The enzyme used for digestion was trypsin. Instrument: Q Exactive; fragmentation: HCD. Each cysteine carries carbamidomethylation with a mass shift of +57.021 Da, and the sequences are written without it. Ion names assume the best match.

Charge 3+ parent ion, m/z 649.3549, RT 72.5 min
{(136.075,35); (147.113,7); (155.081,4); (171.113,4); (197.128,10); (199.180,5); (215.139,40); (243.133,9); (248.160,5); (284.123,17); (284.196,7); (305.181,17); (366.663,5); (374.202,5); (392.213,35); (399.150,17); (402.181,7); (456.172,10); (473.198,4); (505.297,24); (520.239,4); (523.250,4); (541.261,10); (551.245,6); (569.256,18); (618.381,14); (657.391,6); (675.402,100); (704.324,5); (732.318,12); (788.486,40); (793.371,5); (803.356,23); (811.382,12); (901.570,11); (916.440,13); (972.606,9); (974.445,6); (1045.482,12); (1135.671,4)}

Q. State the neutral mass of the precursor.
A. Applying (m/z − 1.00728) × 3 yields 1945.043 Da.

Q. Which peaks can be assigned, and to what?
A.
147.113,y1
248.160,y2
305.181,y3
392.213,y4
505.297,y5
618.381,y6
675.402,y7
788.486,y8
901.570,y9
972.606,y10
1135.671,y11
243.133,b2
811.382,b8
974.445,b9
1045.482,b10
374.202,y4-H2O
657.391,y7-H2O
793.371,b8-H2O
215.139,a2
155.081,PG internal
171.113,GL internal
284.123,PGE internal
284.196,LLG internal
399.150,PGEN(deam) internal
456.172,PGEN(deam)G internal
569.256,PGEN(deam)GL internal
136.075,immonium Y

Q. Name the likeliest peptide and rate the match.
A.
#1 ELPGEN(deam)GLYALLGILSGTK - 0.90

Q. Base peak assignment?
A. m/z 675.402 is assigned as y7, that is, the last 7 residues (GILSGTK), charge 1+.

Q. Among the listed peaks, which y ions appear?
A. y1, y2, y3, y4, y5, y6, y7, y8, y9, y10 and y11.